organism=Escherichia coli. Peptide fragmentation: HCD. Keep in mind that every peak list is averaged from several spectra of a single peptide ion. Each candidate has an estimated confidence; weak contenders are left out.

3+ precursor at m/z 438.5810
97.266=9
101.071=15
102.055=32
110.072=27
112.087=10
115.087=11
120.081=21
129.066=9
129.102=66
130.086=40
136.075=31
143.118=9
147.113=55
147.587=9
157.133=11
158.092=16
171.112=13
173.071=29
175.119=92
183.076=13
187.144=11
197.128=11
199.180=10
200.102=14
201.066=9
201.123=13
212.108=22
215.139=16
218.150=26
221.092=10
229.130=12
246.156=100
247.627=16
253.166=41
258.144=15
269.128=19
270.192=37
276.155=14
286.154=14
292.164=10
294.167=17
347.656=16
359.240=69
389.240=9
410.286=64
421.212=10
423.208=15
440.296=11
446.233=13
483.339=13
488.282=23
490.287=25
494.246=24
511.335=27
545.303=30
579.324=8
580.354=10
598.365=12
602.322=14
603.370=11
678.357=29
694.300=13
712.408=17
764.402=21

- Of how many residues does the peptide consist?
  12 residues long.

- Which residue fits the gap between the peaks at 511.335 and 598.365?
  The gap amounts to 87.030; the matching residue is serine (S) at residue mass 87.032.

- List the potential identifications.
  LRIGASNNEIAR
Estimated confidence: 99%

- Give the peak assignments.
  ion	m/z
imm E	102.055
imm R-NH3	112.087
y1-NH3	158.092
y1	175.119
y2-NH3	229.130
y2	246.156
b2-NH3	253.166
b2	270.192
y3	359.240
b4	440.296
a5	483.339
y4	488.282
b5	511.335
b6-H2O	580.354
b6	598.365
y5	602.322
b7	712.408

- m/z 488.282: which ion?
  That's y4 at m/z 488.282, in other words the last 4 residues (EIAR), charge 1+.

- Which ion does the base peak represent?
  The ion at m/z 246.156 is y2, corresponding to the last 2 residues (AR), charge 1+.